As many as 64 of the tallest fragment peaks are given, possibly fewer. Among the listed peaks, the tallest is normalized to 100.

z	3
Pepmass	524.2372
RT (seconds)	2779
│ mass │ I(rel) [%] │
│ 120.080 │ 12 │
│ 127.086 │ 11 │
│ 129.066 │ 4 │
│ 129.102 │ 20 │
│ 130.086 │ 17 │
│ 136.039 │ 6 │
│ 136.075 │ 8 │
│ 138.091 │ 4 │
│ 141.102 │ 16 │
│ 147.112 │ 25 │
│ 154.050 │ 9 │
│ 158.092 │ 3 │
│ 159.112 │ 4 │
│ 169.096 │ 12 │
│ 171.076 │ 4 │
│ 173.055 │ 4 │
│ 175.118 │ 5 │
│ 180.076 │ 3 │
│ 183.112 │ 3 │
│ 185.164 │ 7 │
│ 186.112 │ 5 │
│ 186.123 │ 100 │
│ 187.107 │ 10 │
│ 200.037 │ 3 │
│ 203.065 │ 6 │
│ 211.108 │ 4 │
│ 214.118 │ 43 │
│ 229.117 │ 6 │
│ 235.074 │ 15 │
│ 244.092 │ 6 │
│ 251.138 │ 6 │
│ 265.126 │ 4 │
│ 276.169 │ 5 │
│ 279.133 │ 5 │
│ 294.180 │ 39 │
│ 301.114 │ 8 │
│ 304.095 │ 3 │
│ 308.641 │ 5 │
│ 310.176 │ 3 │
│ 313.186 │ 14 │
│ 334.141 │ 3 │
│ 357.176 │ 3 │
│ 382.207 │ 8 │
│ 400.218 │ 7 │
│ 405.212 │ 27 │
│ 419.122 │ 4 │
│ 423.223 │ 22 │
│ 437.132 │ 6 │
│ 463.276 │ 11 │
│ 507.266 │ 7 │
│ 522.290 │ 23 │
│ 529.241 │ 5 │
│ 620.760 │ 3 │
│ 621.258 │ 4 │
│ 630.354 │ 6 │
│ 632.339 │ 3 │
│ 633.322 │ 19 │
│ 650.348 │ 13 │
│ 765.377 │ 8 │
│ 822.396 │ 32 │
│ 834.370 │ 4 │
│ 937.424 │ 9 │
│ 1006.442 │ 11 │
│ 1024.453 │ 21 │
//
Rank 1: NVVSM[+15.9949]SDGDQVEFK
Estimated confidence: 99%
Modified residues: oxidation on M5
Chemical formula: C65H103N17O26S
Explained intensity: 79%
Cleavages seen: 12 of 13
Observed mass: 1569.690 Da
Cleavage: one end was not made by the enzyme
Annotated peaks:
186.123  a2
214.118  b2
294.180  y2
822.396  y7
405.212  y3-H2O
147.112  y1
522.290  y4
423.223  y3
1024.453  y9
129.102  y1-H2O
633.322  y5-NH3
130.086  y1-NH3
235.074  int SM[+15.9949]
313.186  b3
650.348  y5
120.080  imm(F)
169.096  int VS-H2O
1006.442  y9-H2O
187.107  int VS
937.424  y8
765.377  y6
382.207  b4-H2O
301.114  int GDQ
400.218  b4
244.092  int DQ
203.065  int SD
437.132  int SM[+15.9949]SD
229.117  int VE
276.169  y2-H2O
529.241  b5-H2O
159.112  int VS-CO
173.055  int DG
621.258  y11-H2O(2+) isotope
211.108  int VE-H2O
334.141  int VSM[+15.9949]
632.339  y5-H2O
620.760  y11-H2O(2+)
357.176  int QVE

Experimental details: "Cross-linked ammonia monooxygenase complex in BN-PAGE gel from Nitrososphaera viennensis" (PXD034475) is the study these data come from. The sample was prepared from Nitrososphaera viennensis EN76. Sample conditions: strain: EN76; material: membrane protein complex (ammonia monooxygenase band); treatment: DSSO cross-linking; medium: freshwater medium with ammonium chloride and pyruvate, continuous culture; extract: DDM membrane extract, BN-PAGE band 7. enzyme=trypsin. Recorded with HCD fragmentation (instrument: Q Exactive HF).